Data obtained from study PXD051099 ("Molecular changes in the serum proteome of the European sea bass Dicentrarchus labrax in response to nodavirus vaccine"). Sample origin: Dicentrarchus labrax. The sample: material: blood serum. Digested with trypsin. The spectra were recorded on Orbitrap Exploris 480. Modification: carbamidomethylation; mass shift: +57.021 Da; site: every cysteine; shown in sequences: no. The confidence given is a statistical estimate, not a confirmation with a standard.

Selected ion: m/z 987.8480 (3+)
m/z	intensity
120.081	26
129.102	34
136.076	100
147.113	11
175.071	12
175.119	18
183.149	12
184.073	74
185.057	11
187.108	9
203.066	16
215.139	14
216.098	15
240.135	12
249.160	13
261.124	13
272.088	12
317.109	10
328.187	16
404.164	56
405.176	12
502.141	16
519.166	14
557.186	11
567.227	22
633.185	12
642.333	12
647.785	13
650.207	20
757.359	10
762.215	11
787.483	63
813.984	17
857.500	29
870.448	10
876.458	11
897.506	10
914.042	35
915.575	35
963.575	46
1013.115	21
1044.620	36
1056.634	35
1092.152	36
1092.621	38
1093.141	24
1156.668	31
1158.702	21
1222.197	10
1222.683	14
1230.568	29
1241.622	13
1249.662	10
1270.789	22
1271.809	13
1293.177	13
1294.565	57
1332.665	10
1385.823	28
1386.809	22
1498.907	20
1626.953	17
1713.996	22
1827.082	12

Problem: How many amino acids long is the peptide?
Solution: Residue count: 28.

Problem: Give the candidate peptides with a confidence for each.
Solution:
- DSSDNMEASVVLSGALDLLEKPVVAFVR: 99%

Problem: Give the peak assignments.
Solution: 175.119 -> y1 | 787.483 -> y7 | 915.575 -> y8 | 1044.620 -> y9 | 1270.789 -> y11 | 1385.823 -> y12 | 1498.907 -> y13 | 1626.953 -> y15 | 813.984 -> y15^2+ | 1713.996 -> y16 | 857.500 -> y16^2+ | 1827.082 -> y17 | 914.042 -> y17^2+ | 963.575 -> y18^2+ | 1013.115 -> y19^2+ | 1056.634 -> y20^2+ | 1092.152 -> y21^2+ | 1156.668 -> y22^2+ | 1222.197 -> y23^2+ | 203.066 -> b2 | 519.166 -> b5 | 650.207 -> b6 | 185.057 -> b2-18 | 272.088 -> b3-18 | 502.141 -> b5-17 | 633.185 -> b6-17 | 762.215 -> b7-17 | 175.071 -> a2 | 187.108 -> int. SV | 216.098 -> int. SGA | 317.109 -> int. SDN | 120.081 -> immonium F

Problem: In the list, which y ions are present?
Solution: y1, y7, y8, y9, y11, y12, y13, y15, y16, y17, y18, y19, y20, y21, y22 and y23.

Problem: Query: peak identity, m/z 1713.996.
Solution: The annotation at m/z 1713.996 is y16, which stands for the last 16 residues (SGALDLLEKPVVAFVR), charge 1+.

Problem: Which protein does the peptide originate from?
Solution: Anion exchange protein (A0A8C4NLS8), residues 196 to 223; number of other genes with the same peptide: 1.